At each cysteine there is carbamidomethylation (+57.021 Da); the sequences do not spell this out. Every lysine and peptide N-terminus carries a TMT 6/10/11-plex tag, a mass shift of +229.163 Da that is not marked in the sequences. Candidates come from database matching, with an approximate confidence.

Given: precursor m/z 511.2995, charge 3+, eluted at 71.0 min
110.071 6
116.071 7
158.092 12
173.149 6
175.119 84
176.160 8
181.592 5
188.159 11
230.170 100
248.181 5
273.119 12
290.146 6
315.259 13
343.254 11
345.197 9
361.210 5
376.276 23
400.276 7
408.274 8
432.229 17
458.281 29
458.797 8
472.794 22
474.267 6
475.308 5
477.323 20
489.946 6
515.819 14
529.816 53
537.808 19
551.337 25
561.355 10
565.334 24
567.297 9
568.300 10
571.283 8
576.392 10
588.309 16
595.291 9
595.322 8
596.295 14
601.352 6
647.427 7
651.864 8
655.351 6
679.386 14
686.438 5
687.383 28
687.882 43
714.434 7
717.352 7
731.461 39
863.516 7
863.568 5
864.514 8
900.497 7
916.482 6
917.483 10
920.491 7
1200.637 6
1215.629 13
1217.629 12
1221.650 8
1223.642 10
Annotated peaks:
y1-NH3	158.092
y1	175.119
cleaved tag	230.170
y2-NH3	273.119
y2	290.146
a1	315.259
b1	343.254
b3^2	408.274
b2	458.281
b4^2	472.794
y4	474.267
b5^2	529.816
y7^2	537.808
b6^2	565.334
y5-NH3	571.283
y5	588.309
y8^2	595.322
internal KEN	601.352
b8^2	679.386
y6	717.352
Possible identities:
#1 LDKENALDR	0.50
#2 LDKENAIDR	0.50
The I/L forms fit the peaks equally well.

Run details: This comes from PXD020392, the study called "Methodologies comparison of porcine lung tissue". The origin of the sample is Sus scrofa domesticus. The enzyme used for digestion was trypsin. Peptides were fragmented with HCD and the spectra were recorded on Orbitrap Fusion Lumos.